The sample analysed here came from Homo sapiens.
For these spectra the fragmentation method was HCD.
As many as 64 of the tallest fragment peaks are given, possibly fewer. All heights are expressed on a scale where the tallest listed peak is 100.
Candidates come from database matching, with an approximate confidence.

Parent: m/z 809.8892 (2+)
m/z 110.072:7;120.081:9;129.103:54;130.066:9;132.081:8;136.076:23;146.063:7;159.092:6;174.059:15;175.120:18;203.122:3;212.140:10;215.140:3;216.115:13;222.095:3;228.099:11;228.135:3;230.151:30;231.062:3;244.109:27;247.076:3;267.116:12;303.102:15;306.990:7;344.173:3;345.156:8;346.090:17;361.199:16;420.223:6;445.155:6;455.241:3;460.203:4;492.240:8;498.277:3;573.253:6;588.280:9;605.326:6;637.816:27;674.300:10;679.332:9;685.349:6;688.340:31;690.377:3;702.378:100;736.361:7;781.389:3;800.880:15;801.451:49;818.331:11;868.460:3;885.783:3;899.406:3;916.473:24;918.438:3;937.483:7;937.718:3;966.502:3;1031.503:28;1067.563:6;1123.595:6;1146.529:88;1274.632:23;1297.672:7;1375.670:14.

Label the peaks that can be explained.
159.092 is Imm-W; 175.120 is y1; 212.140 is int(TK-H2O); 216.115 is a2; 230.151 is int(TK); 231.062 is int(DD); 244.109 is b2; 344.173 is y2-NH3; 345.156 is b3; 346.090 is int(DDD); 361.199 is y2; 445.155 is int(DDDV); 455.241 is b4-H2O; 460.203 is int(TKDD); 492.240 is y3; 588.280 is b5; 605.326 is y4; 637.816 is y10(2+); 679.332 is y11-H2O(2+); 685.349 is y5-NH3; 688.340 is y11(2+); 702.378 is y5; 800.880 is prec-H2O(2+); 801.451 is y6; 818.331 is b7; 916.473 is y7; 1031.503 is y8; 1146.529 is y9; 1274.632 is y10; 1375.670 is y11

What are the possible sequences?
GWTKDDDVPLMWR
Match confidence: very high, 99%
Competing matches: nothing close

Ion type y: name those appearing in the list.
y1, y2, y3, y4, y5, y6, y7, y8, y9, y10 and y11.

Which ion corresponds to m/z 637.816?
That's y10(2+) at m/z 637.816, in other words the last 10 residues (KDDDVPLMWR), charge 2+.

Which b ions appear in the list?
b2, b3, b5 and b7.

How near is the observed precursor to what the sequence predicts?
Theory gives m/z 809.8878; the error is then +1.8 ppm.